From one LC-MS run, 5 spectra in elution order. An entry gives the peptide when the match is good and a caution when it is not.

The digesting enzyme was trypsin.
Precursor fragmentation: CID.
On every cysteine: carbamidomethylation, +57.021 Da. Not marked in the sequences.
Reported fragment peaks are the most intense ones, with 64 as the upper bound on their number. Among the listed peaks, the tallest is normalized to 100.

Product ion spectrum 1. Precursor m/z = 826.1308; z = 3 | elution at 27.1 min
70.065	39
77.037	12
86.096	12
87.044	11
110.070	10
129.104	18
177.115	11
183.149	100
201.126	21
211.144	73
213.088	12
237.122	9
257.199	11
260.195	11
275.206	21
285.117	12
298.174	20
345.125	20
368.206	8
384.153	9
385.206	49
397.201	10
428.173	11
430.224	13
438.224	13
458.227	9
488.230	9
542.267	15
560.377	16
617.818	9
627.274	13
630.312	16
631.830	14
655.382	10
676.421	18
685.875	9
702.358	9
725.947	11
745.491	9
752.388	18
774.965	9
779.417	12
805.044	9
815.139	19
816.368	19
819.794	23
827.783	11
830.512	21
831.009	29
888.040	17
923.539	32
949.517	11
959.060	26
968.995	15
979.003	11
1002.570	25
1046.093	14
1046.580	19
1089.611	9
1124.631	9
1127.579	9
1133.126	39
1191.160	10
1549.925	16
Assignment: NEPSKTASLQHLPKSKPGIFPAK with an M+1 precursor
Confidence: 0.35
Other candidates: another sequence or form (0.65)
Marked peaks: 70.065 [immonium P], 86.096 [immonium L/I], 110.070 [immonium H], 129.104 [y1-H2O], 201.126 [y2-NH3], 298.174 [y3-NH3], 428.173 [b4], 702.358 [b13(2+)], 819.794 [precursor-H2O(3+)], 831.009 [y15(2+)]

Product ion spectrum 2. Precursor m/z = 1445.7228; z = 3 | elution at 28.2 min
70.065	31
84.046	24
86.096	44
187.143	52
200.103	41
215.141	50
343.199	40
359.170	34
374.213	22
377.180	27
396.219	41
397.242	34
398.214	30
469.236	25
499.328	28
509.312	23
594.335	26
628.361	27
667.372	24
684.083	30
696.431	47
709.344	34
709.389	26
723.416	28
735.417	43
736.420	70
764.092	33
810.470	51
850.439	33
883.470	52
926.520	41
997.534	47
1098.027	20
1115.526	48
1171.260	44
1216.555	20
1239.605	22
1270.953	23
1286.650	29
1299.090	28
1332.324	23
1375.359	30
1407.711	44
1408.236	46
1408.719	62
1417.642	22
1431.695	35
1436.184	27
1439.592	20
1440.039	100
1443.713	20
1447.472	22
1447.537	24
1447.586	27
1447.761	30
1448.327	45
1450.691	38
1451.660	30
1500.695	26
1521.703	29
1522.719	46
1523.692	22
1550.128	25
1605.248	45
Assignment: LTQALTGQLSIPIKFEYSN[+0.9840]GHVGNLMAPDSVSDDGLNIYR
Confidence: 0.80
Other candidates: LTQALTGQLSIPIKFEYSNGHVGN[+0.9840]LMAPDSVSDDGLNIYR (0.05)
The fragments leave the site open.
Marked peaks (best match): 70.065 [immonium P], 86.096 [immonium L/I], 187.143 [a2], 215.141 [b2], 343.199 [b3], 359.170 [int(NLM)], 396.219 [b4-H2O], 509.312 [b5-H2O], 628.361 [b6], 667.372 [b7-H2O], 735.417 [y6], 850.439 [y7], 926.520 [b9], 1115.526 [y21(2+)], 1216.555 [y23(2+)], 1407.711 [b26(2+)], 1440.039 [precursor-NH3(3+)], 1450.691 [y13], 1521.703 [y14], 1522.719 [y14 iso1], 1605.248 [y29(2+)]

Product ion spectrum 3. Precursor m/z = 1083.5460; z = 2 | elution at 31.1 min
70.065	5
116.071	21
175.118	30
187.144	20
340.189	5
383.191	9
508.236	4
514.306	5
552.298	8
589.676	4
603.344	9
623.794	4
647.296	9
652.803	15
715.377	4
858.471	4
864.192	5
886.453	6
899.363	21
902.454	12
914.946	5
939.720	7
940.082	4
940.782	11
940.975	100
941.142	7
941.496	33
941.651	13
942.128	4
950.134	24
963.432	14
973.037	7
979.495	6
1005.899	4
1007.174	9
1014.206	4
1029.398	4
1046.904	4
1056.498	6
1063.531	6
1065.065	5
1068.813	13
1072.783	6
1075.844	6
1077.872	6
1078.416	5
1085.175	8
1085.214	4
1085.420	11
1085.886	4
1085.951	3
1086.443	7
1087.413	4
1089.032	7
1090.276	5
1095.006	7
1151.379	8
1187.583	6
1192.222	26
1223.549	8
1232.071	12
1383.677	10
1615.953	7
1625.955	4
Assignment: VADPIEVGIAAEGLQEMFVR and a sodium ion in place of a proton (+21.982 Da), position not fixed by the fragments
Confidence: 0.40
Other candidates: another sequence or form (0.60)
Marked peaks: 70.065 [immonium P], 175.118 [y1], 383.191 [b4], 552.298 [y4], 647.296 [b6], 940.975 [y17(2+)], 979.495 [y8], 1187.583 [b12]

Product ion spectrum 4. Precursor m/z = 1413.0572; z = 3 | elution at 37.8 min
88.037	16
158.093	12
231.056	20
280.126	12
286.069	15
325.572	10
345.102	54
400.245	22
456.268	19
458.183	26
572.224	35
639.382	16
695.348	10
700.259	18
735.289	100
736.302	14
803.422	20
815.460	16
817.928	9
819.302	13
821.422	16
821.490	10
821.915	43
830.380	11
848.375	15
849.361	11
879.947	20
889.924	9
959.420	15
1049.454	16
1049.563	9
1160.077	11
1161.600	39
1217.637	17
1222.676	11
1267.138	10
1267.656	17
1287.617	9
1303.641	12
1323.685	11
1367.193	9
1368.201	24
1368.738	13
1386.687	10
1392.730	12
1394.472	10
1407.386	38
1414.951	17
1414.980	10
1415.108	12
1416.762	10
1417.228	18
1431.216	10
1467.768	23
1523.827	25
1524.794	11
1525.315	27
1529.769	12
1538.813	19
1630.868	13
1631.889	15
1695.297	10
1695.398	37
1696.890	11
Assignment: NDDLNYIQTLLTVSLTLHLLQADEHTLPIAADLMTSSR with an M+1 precursor
Confidence: 0.75
Other candidates: NDDLNYIQ[+0.9840]TLLTVSLTLHLLQADEHTLPIAADLMTSSR (0.10); another sequence or form (0.15)
Deamidation and a 13C precursor both add about 1 Da.
Marked peaks (best match): 88.037 [immonium D], 158.093 [y1-NH3], 345.102 [b3], 458.183 [b4], 572.224 [b5], 735.289 [b6], 821.422 [y15(2+)], 830.380 [b7-H2O], 848.375 [b7], 959.420 [b8-NH3], 1160.077 [y21(2+)], 1161.600 [y11], 1267.138 [y23(2+)], 1303.641 [b11], 1323.685 [y24(2+)], 1367.193 [y25(2+)], 1386.687 [b12-H2O], 1416.762 [y26(2+)], 1431.216 [b25(2+)], 1523.827 [y28(2+)], 1529.769 [b27-NH3(2+)], 1630.868 [y30(2+)]

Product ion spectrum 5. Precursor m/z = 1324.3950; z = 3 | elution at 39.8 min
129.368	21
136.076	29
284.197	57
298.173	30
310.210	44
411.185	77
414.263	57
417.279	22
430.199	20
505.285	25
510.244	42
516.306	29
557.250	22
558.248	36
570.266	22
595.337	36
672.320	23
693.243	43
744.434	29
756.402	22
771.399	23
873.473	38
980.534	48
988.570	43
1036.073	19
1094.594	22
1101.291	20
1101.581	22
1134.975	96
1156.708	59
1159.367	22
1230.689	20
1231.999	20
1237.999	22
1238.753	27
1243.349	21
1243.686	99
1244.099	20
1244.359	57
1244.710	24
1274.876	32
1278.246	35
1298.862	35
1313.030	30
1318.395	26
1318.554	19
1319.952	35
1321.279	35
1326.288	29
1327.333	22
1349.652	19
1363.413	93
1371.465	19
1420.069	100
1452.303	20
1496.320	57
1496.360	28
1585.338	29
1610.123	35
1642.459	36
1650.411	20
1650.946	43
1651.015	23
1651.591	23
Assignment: ELPTETPLVSAYLKILGQEVAFIN[+0.9840]INKELLQQVMK
Confidence: 0.25
Other candidates: ELPTETPLVSAYLKILGQ[+0.9840]EVAFININKELLQQVMK (0.20); another sequence or form (0.55)
The fragments leave the site open.
Marked peaks (best match): 136.076 [immonium Y], 505.285 [y4], 570.266 [b5], 980.534 [b9], 1230.689 [y10], 1243.686 [y33(3+)], 1318.395 [precursor-H2O(3+)], 1496.320 [y26(2+)], 1650.946 [y29(2+)]